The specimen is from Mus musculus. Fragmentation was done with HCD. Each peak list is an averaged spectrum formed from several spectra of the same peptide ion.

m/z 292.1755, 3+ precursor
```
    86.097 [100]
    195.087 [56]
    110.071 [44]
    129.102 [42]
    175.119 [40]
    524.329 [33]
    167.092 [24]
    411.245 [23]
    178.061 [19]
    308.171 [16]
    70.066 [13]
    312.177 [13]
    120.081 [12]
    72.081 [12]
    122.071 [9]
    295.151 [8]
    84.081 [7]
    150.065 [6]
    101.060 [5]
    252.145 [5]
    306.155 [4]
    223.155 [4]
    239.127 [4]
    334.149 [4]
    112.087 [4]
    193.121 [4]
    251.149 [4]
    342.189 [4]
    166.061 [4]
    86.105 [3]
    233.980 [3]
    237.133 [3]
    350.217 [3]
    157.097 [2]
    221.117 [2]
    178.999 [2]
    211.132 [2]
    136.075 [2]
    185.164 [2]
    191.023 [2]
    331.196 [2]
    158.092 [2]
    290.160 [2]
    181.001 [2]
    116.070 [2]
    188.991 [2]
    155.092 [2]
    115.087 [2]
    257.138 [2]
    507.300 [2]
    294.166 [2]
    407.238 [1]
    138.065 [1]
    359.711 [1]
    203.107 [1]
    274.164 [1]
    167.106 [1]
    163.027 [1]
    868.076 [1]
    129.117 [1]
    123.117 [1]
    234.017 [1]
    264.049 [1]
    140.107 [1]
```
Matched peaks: 175.12 is y1; 312.18 is y2; 411.25 is y3; 524.33 is y4; 359.71 is y6^2+; 294.17 is b2; 158.09 is y1-NH3; 295.15 is y2-NH3; 507.30 is y4-NH3; 167.09 is b3-H2O^2+; 342.19 is b6-NH3^2+; 195.09 is int(HG); 237.13 is int(VH); 308.17 is int(HGI); 350.22 is int(IVH); 407.24 is int(HGIV); 72.08 is immonium V; 86.10 is immonium L/I; 110.07 is immonium H; 112.09 is immonium R-NH3
Assignment: RHGIVHR (very high)
PTMs: none
Intensity explained: 67%
Order not fixed by the main ion series: none